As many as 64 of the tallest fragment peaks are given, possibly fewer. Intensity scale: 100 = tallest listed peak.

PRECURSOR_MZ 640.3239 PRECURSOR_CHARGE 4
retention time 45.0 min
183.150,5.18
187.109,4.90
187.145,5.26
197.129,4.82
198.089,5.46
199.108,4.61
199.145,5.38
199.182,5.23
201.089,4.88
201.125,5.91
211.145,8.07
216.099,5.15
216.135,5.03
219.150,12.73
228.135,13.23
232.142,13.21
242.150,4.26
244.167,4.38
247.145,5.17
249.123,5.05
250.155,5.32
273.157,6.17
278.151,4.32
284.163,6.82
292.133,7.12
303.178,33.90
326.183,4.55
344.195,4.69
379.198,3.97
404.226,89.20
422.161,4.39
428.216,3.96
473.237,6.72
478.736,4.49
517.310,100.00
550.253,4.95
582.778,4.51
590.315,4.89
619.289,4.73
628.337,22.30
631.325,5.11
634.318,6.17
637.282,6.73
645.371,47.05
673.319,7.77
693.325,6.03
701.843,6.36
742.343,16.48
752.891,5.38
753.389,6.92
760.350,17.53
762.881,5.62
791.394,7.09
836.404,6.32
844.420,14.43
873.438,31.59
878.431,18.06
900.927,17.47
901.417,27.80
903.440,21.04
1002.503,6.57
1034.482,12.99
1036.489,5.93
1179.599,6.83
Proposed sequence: [Carbamidomethyl]-SKAEAESLYQSKYEELQITAGR
Estimated confidence: tentative
Other possibilities: SK[Carbamidomethyl]AEAESLYQSKYEELQITAGR (doubtful)
Positional isomers that this scan does not fully resolve.
Observed mass: 2557.266 Da
Labelled peaks (first sequence):
183.150,5.18 unknown
187.109,4.90 unknown
187.145,5.26 unknown
197.129,4.82 unknown
198.089,5.46 int(QS-H2O)
199.108,4.61 unknown
199.145,5.38 unknown
199.182,5.23 unknown
201.089,4.88 int(AE)
201.125,5.91 int(SL)
211.145,8.07 unknown
216.099,5.15 int(QS)
216.135,5.03 int(SK)
219.150,12.73 unknown
228.135,13.23 unknown
232.142,13.21 y2
242.150,4.26 int(LQ)
244.167,4.38 unknown
247.145,5.17 unknown
249.123,5.05 unknown
250.155,5.32 y5-H2O(2+)
273.157,6.17 b2
278.151,4.32 unknown
284.163,6.82 unknown
292.133,7.12 int(YQ)
303.178,33.90 y3
326.183,4.55 b3-H2O
344.195,4.69 b3
379.198,3.97 int(SKY)
404.226,89.20 y4
422.161,4.39 unknown
428.216,3.96 b8-H2O(2+)
473.237,6.72 b4
478.736,4.49 unknown
517.310,100.00 y5
550.253,4.95 int(KYEE)
582.778,4.51 b10(2+)
590.315,4.89 y10(2+)
619.289,4.73 unknown
628.337,22.30 y6-NH3
631.325,5.11 unknown
634.318,6.17 unknown
637.282,6.73 unknown
645.371,47.05 y6
673.319,7.77 b6
693.325,6.03 unknown
701.843,6.36 unknown
742.343,16.48 b7-H2O
752.891,5.38 y13-H2O(2+)
753.389,6.92 y13-NH3(2+)
760.350,17.53 b7
762.881,5.62 b13-H2O(2+)
791.394,7.09 unknown
836.404,6.32 b14(2+)
844.420,14.43 unknown
873.438,31.59 b8
878.431,18.06 unknown
900.927,17.47 b15(2+)
901.417,27.80 unknown
903.440,21.04 unknown
1002.503,6.57 unknown
1034.482,12.99 unknown
1036.489,5.93 b9
1179.599,6.83 y10

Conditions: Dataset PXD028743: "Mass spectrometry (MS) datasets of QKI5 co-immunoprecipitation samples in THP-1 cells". In terms of species, the sample is from Homo sapiens. Sample conditions: strain: THP-1; material: nuclear lysate; treatment: anti-QKI5 immunoprecipitation. The proteins underwent trypsin digestion. Precursors were fragmented using HCD; instrument: Q Exactive.